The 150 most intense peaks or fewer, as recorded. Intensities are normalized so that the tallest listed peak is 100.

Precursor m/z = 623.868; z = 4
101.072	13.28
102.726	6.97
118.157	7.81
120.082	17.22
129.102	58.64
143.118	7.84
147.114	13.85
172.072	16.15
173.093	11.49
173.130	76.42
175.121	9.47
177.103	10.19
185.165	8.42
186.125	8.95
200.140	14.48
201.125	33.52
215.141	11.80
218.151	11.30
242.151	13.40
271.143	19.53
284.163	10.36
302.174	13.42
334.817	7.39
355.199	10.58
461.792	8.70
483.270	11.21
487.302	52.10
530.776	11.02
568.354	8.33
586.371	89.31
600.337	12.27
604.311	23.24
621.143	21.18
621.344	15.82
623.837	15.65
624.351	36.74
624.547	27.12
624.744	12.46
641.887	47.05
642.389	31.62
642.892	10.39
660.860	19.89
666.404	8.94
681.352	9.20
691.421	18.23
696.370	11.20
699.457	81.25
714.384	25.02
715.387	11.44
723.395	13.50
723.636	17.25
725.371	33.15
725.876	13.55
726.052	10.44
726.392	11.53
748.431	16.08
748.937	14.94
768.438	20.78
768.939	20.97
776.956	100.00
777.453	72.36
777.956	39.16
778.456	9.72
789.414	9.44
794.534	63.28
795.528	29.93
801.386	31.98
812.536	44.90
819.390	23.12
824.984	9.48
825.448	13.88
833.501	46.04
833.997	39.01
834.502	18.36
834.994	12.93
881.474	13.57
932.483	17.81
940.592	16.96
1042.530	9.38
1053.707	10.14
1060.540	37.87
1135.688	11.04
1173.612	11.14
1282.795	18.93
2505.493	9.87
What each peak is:
- 147.114: y1+ +K
- 218.151: y2+ +A
- 794.534: y7+
- 1135.688: y10+ +NNI
- 568.354: y10++
- 641.887: y11++ +F
- 691.421: y12++ +V
- 776.956: y14++ +GN
- 833.501: y15++ +L
- 201.125: b2+ +SL
- 302.174: b3+ +T
- 600.337: b7+
- 714.384: b8+ +N
- 129.102: y1-H2O+
- 200.140: y2-H2O+
- 768.438: y14-NH3++
- 824.984: y15-NH3++
- 284.163: b3-H2O+
- 355.199: b4-H2O+
- 696.370: b8-H2O+
- 173.130: a2+
- 271.143: int GVN
- 120.082: imm(F)
- 642.389: y11++ isotope
- 642.892: y11++ 2nd isotope
- 715.387: b8+ isotope
- 768.939: y14-NH3++ isotope
- 777.453: y14++ isotope
- 777.956: y14++ 2nd isotope
- 778.456: y14++ 3rd isotope
- 833.997: y15++ isotope
- 834.502: y15++ 2nd isotope
Match: SLTAAGVNLLGNVFNNIPRPLLAK (0.99)
Intensity explained: 47%; Cleavages seen: 12 of 23; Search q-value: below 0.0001; From protein: DRTGG domain-containing protein (SAMN02745219_01242, A0A1M6EMC6); Residues: 154-177; Residues the ladder does not order: S1-L2, A4-V7, G11-N12, N15-I17, P18-L22
Probable second peptide in the scan: ELDKDAFLQILVAQLR (3+), giving y1+ 175.121, y4+ 487.302, y5+ 586.371, y6+ 699.457, y7+ 812.536, b7+ 819.390, b8+ 932.483, b9+ 1060.540

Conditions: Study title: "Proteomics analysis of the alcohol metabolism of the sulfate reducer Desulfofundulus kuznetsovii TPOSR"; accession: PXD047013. The sample is from Desulfofundulus sp. TPOSR. Experimental condition: strain: TPOSR (DSM 110707); genome: GCF_011393055.1; material: cells; treatment: lactate (20 mM) as electron donor; time: mid-exponential phase. For digestion, trypsin was used. The instrument in this experiment was Orbitrap Exploris 480; ions were fragmented by HCD.